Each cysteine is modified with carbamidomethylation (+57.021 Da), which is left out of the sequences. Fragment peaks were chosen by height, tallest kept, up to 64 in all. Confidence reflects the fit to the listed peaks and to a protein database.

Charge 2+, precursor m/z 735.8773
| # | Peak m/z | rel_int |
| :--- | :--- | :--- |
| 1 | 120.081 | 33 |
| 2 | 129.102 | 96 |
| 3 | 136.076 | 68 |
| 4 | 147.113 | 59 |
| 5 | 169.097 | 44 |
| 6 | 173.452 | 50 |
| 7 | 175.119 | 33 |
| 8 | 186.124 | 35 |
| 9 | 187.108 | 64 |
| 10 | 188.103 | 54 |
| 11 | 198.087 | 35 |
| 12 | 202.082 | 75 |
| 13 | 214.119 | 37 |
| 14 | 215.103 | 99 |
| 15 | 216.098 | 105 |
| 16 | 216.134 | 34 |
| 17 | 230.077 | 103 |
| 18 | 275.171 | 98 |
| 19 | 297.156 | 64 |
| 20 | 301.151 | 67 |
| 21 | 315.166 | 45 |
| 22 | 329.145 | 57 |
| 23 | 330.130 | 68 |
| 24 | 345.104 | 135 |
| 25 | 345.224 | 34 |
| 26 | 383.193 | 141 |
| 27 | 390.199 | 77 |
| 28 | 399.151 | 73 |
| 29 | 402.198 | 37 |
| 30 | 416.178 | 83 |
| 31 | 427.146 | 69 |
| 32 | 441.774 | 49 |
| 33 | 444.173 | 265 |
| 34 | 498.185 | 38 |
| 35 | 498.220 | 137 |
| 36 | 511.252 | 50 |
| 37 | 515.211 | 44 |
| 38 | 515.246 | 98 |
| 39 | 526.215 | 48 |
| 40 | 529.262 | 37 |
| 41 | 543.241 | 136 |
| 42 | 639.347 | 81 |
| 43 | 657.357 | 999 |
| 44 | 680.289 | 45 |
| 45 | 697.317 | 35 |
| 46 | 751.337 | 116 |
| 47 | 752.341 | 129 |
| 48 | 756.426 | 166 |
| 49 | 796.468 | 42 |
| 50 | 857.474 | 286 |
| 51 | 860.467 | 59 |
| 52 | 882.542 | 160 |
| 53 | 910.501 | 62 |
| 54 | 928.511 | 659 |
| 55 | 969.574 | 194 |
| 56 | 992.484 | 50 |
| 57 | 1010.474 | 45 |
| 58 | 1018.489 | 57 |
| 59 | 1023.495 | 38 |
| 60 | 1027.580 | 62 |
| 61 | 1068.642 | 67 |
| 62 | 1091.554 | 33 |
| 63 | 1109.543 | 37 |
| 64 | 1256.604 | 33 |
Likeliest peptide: VDDNVATVPGLDGAK (0.99)
Modifications: none
Formula: C62H103N17O24
Theoretical neutral mass: 1469.7362 Da
Error: +2.6 ppm
Intensity explained: 66%
Cleavages seen: 10 of 14
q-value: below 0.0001
Organism: Sulfurospirillum multivorans
Observed mass: 1469.740 Da
What each peak is:
m/z 657.36: y7+
m/z 928.51: y10+
m/z 857.47: y9+
m/z 444.17: b4+
m/z 756.43: y8+
m/z 383.19: int. PGLD
m/z 543.24: b5+
m/z 345.10: int. DDN
m/z 230.08: int. DN
m/z 215.10: b2+
m/z 515.25: a5+
m/z 275.17: y3+
m/z 129.10: y1-H2O+
m/z 416.18: a4+
m/z 639.35: y7-H2O+
m/z 390.20: y4+
m/z 202.08: int. DN-CO
m/z 427.15: b4-NH3+
m/z 330.13: b3+
m/z 187.11: a2+
m/z 1027.58: y11+
m/z 910.50: y10-H2O+
m/z 147.11: y1+
m/z 329.15: int. DNV
m/z 511.25: int. PGLDGA
m/z 526.22: b5-NH3+
m/z 214.12: int. NV
m/z 186.12: int. NV-CO
m/z 697.32: b7-H2O+

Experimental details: Species in the dataset: Sulfurospirillum multivorans and Sulfurospirillum cavolei NBRC 109482. Recorded for this sample: material: cells; extract: crude extract, short SDS gel cleanup. Protease: trypsin. The fragmentation method was HCD, and the measurements were made on Orbitrap Fusion.